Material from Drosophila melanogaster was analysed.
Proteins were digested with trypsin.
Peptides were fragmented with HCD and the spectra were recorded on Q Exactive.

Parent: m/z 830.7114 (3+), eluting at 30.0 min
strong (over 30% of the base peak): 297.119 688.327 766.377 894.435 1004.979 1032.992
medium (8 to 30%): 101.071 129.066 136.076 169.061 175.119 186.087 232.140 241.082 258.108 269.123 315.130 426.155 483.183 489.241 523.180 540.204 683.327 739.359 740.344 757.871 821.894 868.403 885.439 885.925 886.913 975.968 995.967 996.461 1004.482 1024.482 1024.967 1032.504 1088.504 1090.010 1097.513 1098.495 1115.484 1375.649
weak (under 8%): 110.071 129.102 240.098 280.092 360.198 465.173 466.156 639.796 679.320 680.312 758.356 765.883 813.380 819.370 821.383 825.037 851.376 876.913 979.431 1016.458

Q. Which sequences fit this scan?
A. (-17.03)-QGQEGGYQQRPPGQQQGGHEQGR 0.99

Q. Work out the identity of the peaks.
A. 175.119 (y1); 232.140 (y2); 360.198 (y3); 489.241 (y4); 683.327 (y6); 740.344 (y7); 868.403 (y8); 996.461 (y9); 639.796 (y12++); 1375.649 (y13); 688.327 (y13++); 766.377 (y14++); 894.435 (y16++); 975.968 (y17++); 1004.482 (y18++); 1032.992 (y19++); 1097.513 (y20++); 169.061 (b2); 297.119 (b3); 483.183 (b5); 540.204 (b6); 1115.484 (b10); 851.376 (y8-NH3); 979.431 (y9-NH3); 679.320 (y13-H2O++); 757.871 (y14-NH3++); 821.894 (y15-NH3++); 885.439 (y16-H2O++); 885.925 (y16-NH3++); 995.967 (y18-NH3++); 1024.482 (y19-NH3++); 1088.504 (y20-H2O++); 280.092 (b3-NH3); 465.173 (b5-H2O); 466.156 (b5-NH3); 523.180 (b6-NH3); 269.123 (a3); 825.037 (parent-NH3+++); 186.087 (int(GQ)); 240.098 (int(QE-H2O)); 258.108 (int(QE)); 315.130 (int(GQE)); 101.071 (Imm-Q); 110.071 (Imm-H); 136.076 (Imm-Y); 1004.979 (y18++ 13C)

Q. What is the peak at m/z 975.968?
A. m/z: 975.968 | Ion: y17++ | Description: the last 17 residues (YQQRPPGQQQGGHEQGR), charge 2+

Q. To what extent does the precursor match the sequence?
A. Compared with the calculated m/z (830.7133), the error amounts to -2.3 ppm.